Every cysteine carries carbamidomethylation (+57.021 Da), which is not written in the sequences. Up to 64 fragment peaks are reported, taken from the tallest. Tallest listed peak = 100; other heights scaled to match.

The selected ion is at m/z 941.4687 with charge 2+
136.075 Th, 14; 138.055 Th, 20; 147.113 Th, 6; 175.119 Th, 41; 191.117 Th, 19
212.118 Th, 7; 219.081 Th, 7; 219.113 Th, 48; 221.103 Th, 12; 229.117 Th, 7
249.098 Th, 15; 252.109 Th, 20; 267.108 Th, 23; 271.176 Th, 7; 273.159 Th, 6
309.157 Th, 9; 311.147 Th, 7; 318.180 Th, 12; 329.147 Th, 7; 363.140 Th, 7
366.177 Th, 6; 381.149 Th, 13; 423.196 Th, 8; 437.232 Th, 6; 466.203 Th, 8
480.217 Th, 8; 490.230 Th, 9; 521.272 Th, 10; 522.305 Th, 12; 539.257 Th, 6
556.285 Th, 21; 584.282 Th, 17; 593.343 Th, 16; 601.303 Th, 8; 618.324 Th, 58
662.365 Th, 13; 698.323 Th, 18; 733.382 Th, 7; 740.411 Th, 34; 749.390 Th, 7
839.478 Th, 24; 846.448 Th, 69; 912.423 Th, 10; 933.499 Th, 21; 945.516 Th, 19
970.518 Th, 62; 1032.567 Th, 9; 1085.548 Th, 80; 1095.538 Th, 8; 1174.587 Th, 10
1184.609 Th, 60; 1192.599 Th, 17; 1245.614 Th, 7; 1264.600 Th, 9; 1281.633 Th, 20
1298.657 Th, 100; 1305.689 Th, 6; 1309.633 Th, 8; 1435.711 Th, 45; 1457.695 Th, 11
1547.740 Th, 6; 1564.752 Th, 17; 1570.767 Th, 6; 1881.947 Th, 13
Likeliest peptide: FAVEHNVDMVFASFIR, 99%
Modifications: none
Theoretical neutral mass: 1880.9243 Da
Mass error: -0.8 ppm
Intensity explained: 64%
From protein: Pyruvate kinase (A0A3Q0KH21)
Organism: Schistosoma mansoni
Residues the ladder does not order: F1-A2, S13-I15
Peak assignments: 175.119 -> y1 | 522.305 -> y4 | 593.343 -> y5 | 740.411 -> y6 | 839.478 -> y7 | 970.518 -> y8 | 1085.548 -> y9 | 1184.609 -> y10 | 1298.657 -> y11 | 1435.711 -> y12 | 1564.752 -> y13 | 219.113 -> b2 | 318.180 -> b3 | 584.282 -> b5 | 698.323 -> b6 | 912.423 -> b8 | 271.176 -> y2-NH3 | 1281.633 -> y11-NH3 | 1547.740 -> y13-NH3 | 191.117 -> a2 | 556.285 -> a5 | 229.117 -> int(VE) | 249.098 -> int(EH-H2O) | 252.109 -> int(HN) | 267.108 -> int(EH) | 329.147 -> int(NVD) | 363.140 -> int(EHN-H2O) | 366.177 -> int(VEH) | 381.149 -> int(EHN) | 466.203 -> int(HNVD) | 480.217 -> int(VEHN)

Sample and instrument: The sample under study is from Schistosoma mansoni. Conditions of this sample: material: male head; time: adult, 45 days after mouse infection; sex: male. Digestion enzyme: trypsin.